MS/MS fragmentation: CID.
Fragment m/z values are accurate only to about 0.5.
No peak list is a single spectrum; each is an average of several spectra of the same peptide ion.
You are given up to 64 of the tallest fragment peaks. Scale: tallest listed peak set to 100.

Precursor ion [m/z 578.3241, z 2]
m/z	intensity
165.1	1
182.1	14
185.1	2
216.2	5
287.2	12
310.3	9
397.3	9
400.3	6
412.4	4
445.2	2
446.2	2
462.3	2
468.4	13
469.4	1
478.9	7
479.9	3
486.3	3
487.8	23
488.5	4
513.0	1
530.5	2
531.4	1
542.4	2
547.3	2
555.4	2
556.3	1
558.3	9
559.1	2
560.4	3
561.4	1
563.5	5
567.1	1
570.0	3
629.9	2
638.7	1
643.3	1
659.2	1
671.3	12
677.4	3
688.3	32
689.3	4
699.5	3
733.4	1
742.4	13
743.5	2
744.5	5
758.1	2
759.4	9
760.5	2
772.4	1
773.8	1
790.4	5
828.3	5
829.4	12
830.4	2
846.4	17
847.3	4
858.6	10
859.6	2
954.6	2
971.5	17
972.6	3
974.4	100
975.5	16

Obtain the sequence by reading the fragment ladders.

Since the precursor at m/z 578.3241 has charge 2+, its neutral mass is 1154.634 Da.

y-ion ladder, read starting at the C-terminus, from H2O plus a proton (19.018):
y1 182.1: +163.1 = Y
y2 310.3: +128.2 = K/Q
y3 397.3: +87.0 = S
y4 468.4: +71.1 = A
y6 744.5: +276.1 = a gap that could be E + F, or E + M(+15.99), or L/I + Y
y7 858.6: +114.1 = N
y8 971.5: +112.9 = L/I
Intact peptide (MH+) less the final y ion: 184.1 = a gap that could be A + L/I, or P + S

Reading the b ions from the N-terminus, with a proton (1.007) as the start:
b2 185.1: +184.1 = a gap that could be A + L/I, or P + S
b4 412.4: +227.3 = a gap that could be A + R, or K/Q + V, or L/I + N
b6 688.3: +275.9 = a gap that could be E + F, or E + M(+15.99), or L/I + Y
b7 759.4: +71.1 = A
b8 846.4: +87.0 = S
b9 974.4: +128.0 = K/Q
How far from the last b ion to MH+ minus water? 163.2 = Y

Together the steps give <gap 184.1>LN<gap 275.9>AS(K/Q)Y, with each open stretch written as its mass. Each L may be isoleucine.

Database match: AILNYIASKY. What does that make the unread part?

AI weighs 184.121, for the gap of 184.1.
YI weighs 276.147, for the gap of 275.9.
Its calculated mass is 1154.634 Da, and the precursor gives 1154.634.

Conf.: 99%
Peak annotations: 182.1 y1, 185.1 b2, 310.3 y2, 397.3 y3, 412.4 b4, 468.4 y4, 469.4 y4 13C, 486.3 y8²⁺, 487.8 b9²⁺, 558.3 b5-NH3, 563.5 y5-H2O, 671.3 b6-NH3, 688.3 b6, 689.3 b6 13C, 742.4 b7-NH3, 743.5 b7-NH3 13C, 744.5 y6, 759.4 b7, 760.5 b7 13C, 829.4 b8-NH3, 830.4 b8-NH3 13C, 846.4 b8, 847.3 b8 13C, 858.6 y7, 859.6 y7 13C, 971.5 y8, 972.6 y8 13C, 974.4 b9, 975.5 b9 13C